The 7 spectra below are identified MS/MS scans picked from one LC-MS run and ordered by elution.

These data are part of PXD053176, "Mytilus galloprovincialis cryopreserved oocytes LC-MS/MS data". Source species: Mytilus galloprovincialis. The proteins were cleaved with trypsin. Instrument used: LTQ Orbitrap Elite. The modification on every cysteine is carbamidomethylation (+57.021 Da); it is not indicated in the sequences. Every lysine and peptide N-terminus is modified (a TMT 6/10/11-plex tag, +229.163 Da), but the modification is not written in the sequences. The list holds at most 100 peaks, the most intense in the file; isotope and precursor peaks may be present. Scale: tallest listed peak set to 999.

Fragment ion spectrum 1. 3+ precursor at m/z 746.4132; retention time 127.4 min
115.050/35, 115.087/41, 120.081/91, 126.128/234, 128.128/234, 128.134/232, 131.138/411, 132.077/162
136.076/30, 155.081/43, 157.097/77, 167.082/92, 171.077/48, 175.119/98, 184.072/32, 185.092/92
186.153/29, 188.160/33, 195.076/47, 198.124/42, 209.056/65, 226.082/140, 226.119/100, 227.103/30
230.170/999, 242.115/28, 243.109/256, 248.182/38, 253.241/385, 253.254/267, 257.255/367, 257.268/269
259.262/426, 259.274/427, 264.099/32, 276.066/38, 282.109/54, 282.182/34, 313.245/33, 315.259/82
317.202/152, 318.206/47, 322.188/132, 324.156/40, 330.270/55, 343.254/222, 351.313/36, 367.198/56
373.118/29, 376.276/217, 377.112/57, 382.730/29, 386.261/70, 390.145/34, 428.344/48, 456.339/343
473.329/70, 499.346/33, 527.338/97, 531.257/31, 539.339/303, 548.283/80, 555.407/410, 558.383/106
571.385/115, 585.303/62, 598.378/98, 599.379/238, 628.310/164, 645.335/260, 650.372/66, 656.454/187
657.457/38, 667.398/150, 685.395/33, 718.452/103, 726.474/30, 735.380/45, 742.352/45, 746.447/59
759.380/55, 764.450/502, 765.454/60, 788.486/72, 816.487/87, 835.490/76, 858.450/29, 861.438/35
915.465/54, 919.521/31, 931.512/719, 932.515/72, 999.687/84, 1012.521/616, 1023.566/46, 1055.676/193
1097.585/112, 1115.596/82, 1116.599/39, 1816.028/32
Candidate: LIVTCDPSVTSAPQYK, probability 99%
Calculated mass: 2236.2179 Da; Matched intensity: 46%; Backbone bonds with an ion: 13 of 15; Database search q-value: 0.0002
Peak labels: [(376.276, "y1"), (539.339, "y2"), (667.398, "y3"), (764.450, "y4"), (382.730, "y4^2"), (835.490, "y5"), (1023.566, "y7"), (343.254, "b1"), (456.339, "b2"), (555.407, "b3"), (656.454, "b4"), (816.487, "b5"), (931.512, "b6"), (1115.596, "b8"), (650.372, "y3-17"), (1097.585, "b8-18"), (315.259, "a1"), (428.344, "a2"), (788.486, "a5"), (373.118, "CDP internal"), (377.112, "TCD internal"), (136.076, "imm Y"), (230.170, "intact tag"), (126.128, "reporter"), (128.128, "reporter"), (128.134, "reporter"), (131.138, "reporter"), (657.457, "b4+i"), (765.454, "y4+i"), (932.515, "b6+i"), (1116.599, "b8+i")]

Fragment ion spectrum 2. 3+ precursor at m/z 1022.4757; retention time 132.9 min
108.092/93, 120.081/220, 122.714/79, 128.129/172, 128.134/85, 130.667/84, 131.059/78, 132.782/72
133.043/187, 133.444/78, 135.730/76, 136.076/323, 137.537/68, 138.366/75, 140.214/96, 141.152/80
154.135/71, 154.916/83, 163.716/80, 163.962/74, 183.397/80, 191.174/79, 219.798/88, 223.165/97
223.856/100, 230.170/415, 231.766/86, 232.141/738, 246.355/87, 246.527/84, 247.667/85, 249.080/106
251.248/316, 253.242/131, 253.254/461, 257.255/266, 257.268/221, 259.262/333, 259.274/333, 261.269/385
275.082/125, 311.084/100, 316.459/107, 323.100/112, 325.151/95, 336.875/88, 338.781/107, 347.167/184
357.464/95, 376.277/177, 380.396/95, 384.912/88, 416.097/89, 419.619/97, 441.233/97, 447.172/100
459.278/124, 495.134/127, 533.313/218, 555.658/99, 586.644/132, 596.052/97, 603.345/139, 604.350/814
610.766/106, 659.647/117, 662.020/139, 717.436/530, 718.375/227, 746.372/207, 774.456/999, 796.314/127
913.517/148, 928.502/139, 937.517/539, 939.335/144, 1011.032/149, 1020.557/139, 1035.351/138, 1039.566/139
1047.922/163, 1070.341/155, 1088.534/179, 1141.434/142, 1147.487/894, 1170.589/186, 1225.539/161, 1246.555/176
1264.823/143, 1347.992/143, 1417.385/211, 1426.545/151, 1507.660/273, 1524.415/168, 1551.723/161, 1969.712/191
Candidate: TTTAIGYTCSCLGGFVGQNCNQVDGR, probability 90%
Calculated mass: 3064.4004 Da; Matched intensity: 39%; Backbone bonds with an ion: 10 of 25; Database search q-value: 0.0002
Peak labels: [(232.141, "y2"), (347.167, "y3"), (1147.487, "y10"), (1246.555, "y11"), (1507.660, "y14"), (533.313, "b3"), (604.350, "b4"), (717.436, "b5"), (774.456, "b6"), (937.517, "b7"), (1020.557, "b8-18"), (120.081, "imm F"), (133.043, "imm C(cam)"), (136.076, "imm Y"), (230.170, "intact tag"), (128.129, "reporter"), (128.134, "reporter")]

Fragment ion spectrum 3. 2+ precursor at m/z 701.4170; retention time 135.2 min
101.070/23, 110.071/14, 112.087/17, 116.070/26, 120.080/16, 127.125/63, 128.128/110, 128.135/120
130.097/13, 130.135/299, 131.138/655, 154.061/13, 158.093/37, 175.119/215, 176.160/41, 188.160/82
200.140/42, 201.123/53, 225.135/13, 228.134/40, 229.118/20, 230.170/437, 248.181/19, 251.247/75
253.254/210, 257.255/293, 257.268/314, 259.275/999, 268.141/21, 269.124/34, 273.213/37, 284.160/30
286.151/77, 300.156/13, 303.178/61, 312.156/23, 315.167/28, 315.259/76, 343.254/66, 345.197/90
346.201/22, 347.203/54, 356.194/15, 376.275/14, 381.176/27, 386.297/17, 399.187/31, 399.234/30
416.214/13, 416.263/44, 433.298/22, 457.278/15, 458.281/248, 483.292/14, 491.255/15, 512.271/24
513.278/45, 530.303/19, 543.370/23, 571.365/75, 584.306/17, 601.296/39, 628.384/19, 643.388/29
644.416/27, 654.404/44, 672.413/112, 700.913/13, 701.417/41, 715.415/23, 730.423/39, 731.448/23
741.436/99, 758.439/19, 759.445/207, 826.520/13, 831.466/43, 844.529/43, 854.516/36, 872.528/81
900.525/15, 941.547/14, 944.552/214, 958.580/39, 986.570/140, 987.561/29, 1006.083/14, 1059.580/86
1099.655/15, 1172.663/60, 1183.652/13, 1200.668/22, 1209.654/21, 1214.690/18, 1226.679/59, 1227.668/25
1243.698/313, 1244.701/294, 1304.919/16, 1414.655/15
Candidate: LDLTSLNIQR, probability 99%
Calculated mass: 1400.8190 Da; Matched intensity: 52%; Backbone bonds with an ion: 9 of 9; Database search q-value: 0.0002
Peak labels: [(175.119, "y1"), (303.178, "y2"), (416.263, "y3"), (530.303, "y4"), (643.388, "y5"), (730.423, "y6"), (831.466, "y7"), (944.552, "y8"), (1059.580, "y9"), (343.254, "b1"), (458.281, "b2"), (571.365, "b3"), (672.413, "b4"), (759.445, "b5"), (872.528, "b6"), (986.570, "b7"), (1099.655, "b8"), (158.093, "y1-17"), (286.151, "y2-17"), (399.234, "y3-17"), (513.278, "y4-17"), (654.404, "b4-18"), (741.436, "b5-18"), (854.516, "b6-18"), (315.259, "a1"), (543.370, "a3"), (644.416, "a4"), (731.448, "a5"), (844.529, "a6"), (958.580, "a7"), (701.417, "precursor^2"), (315.167, "SLN internal"), (356.194, "NIQ internal"), (416.214, "TSLN internal"), (101.070, "imm Q"), (112.087, "imm R-17"), (230.170, "intact tag"), (127.125, "reporter"), (128.128, "reporter"), (128.135, "reporter"), (130.135, "reporter"), (131.138, "reporter")]

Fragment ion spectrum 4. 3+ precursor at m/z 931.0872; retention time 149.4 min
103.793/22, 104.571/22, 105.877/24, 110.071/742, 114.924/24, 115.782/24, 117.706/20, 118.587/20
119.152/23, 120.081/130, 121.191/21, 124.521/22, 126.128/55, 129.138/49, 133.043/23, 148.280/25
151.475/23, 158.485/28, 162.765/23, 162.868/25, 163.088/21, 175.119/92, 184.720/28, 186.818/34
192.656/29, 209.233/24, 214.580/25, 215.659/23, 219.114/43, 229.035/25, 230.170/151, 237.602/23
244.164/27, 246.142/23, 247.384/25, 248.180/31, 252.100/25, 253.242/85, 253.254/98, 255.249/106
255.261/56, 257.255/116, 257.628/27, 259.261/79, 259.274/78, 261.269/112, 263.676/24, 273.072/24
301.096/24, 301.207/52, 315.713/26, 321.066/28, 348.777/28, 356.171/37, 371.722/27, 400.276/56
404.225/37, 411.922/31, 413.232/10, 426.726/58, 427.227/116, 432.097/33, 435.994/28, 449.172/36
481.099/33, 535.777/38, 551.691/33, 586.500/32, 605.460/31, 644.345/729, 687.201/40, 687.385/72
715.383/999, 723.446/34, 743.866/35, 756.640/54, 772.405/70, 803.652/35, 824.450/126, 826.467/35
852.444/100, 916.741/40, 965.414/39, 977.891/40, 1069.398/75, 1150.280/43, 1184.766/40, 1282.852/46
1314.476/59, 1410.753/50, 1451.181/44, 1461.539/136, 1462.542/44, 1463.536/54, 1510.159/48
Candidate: AVEDAHFALFFNMGQCCCAGTR, probability 99%
Calculated mass: 2790.2338 Da; Matched intensity: 60%; Backbone bonds with an ion: 11 of 21; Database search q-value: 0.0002
Peak labels: [(175.119, "y1"), (404.225, "y4"), (1069.398, "y9"), (1314.476, "y11"), (1461.539, "y12"), (301.207, "b1"), (400.276, "b2"), (644.345, "b4"), (715.383, "b5"), (852.444, "b6"), (426.726, "b6^2"), (535.777, "b8^2"), (687.385, "a5"), (824.450, "a6"), (219.114, "FA internal"), (321.066, "CC internal"), (356.171, "AHF internal"), (481.099, "CCC internal"), (110.071, "imm H"), (120.081, "imm F"), (133.043, "imm C(cam)"), (230.170, "intact tag"), (126.128, "reporter"), (129.138, "reporter"), (1462.542, "y12+i"), (1463.536, "y12+2i")]

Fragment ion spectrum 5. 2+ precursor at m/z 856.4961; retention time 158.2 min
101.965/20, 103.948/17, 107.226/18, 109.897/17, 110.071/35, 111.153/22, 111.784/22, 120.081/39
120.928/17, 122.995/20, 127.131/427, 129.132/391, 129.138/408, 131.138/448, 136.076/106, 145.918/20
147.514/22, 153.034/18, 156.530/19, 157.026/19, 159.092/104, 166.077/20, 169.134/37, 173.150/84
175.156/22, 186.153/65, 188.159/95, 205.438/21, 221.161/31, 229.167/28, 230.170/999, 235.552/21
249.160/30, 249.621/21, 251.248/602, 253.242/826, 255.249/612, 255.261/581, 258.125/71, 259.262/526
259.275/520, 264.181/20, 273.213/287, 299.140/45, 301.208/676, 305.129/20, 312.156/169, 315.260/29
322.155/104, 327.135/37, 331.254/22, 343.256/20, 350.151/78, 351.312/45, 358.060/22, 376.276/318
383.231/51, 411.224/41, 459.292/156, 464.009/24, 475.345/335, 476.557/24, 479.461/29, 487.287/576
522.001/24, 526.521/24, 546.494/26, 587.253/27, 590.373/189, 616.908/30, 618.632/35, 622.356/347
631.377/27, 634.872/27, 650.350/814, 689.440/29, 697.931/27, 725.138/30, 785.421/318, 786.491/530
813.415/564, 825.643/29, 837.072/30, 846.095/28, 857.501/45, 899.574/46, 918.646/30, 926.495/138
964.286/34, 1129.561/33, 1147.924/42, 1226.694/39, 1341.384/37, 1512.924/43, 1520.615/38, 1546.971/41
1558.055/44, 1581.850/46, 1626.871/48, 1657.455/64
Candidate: AWYYIPVDVK, probability 99%
Calculated mass: 1710.9751 Da; Matched intensity: 60%; Backbone bonds with an ion: 9 of 9; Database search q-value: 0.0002
Peak labels: [(376.276, "y1"), (475.345, "y2"), (590.373, "y3"), (689.440, "y4"), (786.491, "y5"), (899.574, "y6"), (301.208, "b1"), (487.287, "b2"), (650.350, "b3"), (813.415, "b4"), (926.495, "b5"), (273.213, "a1"), (459.292, "a2"), (622.356, "a3"), (785.421, "a4"), (299.140, "YY-28 internal"), (312.156, "PVD internal"), (322.155, "WY-28 internal"), (327.135, "YY internal"), (350.151, "WY internal"), (411.224, "PVDV internal"), (136.076, "imm Y"), (159.092, "imm W"), (230.170, "intact tag"), (127.131, "reporter"), (129.132, "reporter"), (129.138, "reporter"), (131.138, "reporter")]

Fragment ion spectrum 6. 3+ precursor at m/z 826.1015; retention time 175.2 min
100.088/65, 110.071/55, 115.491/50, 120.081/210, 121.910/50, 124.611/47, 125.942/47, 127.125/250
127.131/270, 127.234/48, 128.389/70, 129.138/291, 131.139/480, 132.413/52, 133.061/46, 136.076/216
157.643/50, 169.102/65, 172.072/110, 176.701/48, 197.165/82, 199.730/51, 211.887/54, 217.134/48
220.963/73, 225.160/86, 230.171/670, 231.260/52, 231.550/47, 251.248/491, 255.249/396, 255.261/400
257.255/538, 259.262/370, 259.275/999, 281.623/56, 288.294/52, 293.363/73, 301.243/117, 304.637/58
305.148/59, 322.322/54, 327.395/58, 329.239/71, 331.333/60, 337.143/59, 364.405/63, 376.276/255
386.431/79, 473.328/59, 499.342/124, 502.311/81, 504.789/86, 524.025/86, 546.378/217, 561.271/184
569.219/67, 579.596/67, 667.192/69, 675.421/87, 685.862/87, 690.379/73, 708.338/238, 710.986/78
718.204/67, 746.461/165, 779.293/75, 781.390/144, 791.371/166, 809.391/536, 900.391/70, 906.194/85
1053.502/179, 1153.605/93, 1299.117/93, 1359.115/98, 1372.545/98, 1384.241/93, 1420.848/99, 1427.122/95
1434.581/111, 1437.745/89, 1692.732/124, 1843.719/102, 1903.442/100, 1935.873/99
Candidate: SEDFTPFMVNGIYAEGLK, probability 90%
Calculated mass: 2475.2761 Da; Matched intensity: 37%; Backbone bonds with an ion: 8 of 17; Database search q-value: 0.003
Peak labels: [(376.276, "y1"), (546.378, "y3"), (675.421, "y4"), (746.461, "y5"), (561.271, "b3"), (708.338, "b4"), (809.391, "b5"), (1053.502, "b7"), (791.371, "b5-18"), (781.390, "a5"), (120.081, "imm F"), (136.076, "imm Y"), (230.171, "intact tag"), (127.125, "reporter"), (127.131, "reporter"), (129.138, "reporter"), (131.139, "reporter")]

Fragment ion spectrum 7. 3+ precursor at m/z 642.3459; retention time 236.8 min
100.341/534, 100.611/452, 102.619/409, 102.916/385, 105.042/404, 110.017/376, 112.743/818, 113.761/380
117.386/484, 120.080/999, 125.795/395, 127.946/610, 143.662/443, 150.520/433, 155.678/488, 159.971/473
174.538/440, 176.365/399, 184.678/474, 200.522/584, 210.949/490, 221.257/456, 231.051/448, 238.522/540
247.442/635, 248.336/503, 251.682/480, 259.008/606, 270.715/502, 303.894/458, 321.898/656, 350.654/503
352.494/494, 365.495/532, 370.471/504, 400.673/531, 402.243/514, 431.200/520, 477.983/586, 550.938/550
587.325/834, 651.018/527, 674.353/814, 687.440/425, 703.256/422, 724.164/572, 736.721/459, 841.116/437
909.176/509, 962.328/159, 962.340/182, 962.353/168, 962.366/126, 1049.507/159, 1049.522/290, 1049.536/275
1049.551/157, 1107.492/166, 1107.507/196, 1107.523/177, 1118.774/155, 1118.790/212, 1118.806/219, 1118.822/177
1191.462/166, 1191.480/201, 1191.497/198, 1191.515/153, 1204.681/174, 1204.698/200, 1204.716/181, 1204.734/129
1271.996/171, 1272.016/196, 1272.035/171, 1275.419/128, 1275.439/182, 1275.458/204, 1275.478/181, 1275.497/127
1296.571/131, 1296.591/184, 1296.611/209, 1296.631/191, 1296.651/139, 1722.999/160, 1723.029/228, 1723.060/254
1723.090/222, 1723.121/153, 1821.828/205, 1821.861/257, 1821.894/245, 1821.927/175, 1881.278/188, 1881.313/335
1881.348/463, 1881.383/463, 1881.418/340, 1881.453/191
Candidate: DLESLFDVFLDQVR, probability 85%
Calculated mass: 1924.0145 Da; Matched intensity: 10%; Backbone bonds with an ion: 4 of 13; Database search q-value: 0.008
Peak labels: [(402.243, "y3"), (587.325, "b3"), (674.353, "b4"), (1049.536, "b7"), (120.080, "imm F")]